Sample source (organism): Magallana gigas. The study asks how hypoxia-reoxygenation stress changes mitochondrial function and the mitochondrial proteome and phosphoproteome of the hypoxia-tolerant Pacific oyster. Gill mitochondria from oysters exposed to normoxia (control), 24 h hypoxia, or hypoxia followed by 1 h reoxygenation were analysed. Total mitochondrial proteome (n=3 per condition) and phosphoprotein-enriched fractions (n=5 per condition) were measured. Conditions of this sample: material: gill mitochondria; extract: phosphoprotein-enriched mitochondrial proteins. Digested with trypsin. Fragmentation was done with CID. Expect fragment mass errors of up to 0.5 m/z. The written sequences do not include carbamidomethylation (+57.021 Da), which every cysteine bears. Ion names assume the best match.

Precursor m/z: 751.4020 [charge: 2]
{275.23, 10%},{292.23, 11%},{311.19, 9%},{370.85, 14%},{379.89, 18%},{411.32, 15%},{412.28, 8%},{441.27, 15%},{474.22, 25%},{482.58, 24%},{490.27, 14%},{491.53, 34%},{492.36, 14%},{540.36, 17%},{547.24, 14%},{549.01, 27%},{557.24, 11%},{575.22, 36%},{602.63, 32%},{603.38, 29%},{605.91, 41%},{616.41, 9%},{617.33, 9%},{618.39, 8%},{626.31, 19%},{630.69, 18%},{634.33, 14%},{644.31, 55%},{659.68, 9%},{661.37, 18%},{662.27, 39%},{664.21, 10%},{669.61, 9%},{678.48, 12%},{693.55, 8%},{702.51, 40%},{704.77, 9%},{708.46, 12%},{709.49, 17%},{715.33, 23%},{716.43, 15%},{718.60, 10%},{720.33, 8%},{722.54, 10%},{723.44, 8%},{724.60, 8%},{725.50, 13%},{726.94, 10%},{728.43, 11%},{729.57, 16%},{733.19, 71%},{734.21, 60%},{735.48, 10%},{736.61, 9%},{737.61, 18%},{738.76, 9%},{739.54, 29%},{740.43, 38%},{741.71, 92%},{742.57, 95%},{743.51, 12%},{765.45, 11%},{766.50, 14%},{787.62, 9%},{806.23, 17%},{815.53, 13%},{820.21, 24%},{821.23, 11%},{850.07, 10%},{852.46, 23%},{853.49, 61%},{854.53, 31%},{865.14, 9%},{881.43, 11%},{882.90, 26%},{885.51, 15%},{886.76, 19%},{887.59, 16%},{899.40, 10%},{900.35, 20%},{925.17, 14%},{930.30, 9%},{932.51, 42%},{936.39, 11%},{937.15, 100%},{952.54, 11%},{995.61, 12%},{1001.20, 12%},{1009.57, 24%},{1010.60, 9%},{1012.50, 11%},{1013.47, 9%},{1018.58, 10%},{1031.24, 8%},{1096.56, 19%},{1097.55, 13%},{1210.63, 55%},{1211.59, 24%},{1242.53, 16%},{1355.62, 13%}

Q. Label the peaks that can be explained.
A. b2 (292.23); y6 2+ (370.85); y4 (490.27); y5 (603.38); y11 2+ (605.91); y6 (740.43); parent-H2O 2+ (742.57); y7 (853.49); y7 isotope (854.53); b8-H2O (881.43); b8 (899.40); y8 (952.54); y9 (1009.57); y9 isotope (1010.60); b9 (1012.50); b9 isotope (1013.47); y10 or b10-NH3 (1096.56); y11 (1210.63); y11 isotope (1211.59); b11 (1242.53); b12 (1355.62)

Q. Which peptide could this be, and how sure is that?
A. YQNSGVIHLTELK
Estimated probability: 0.99

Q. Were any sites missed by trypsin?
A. Zero.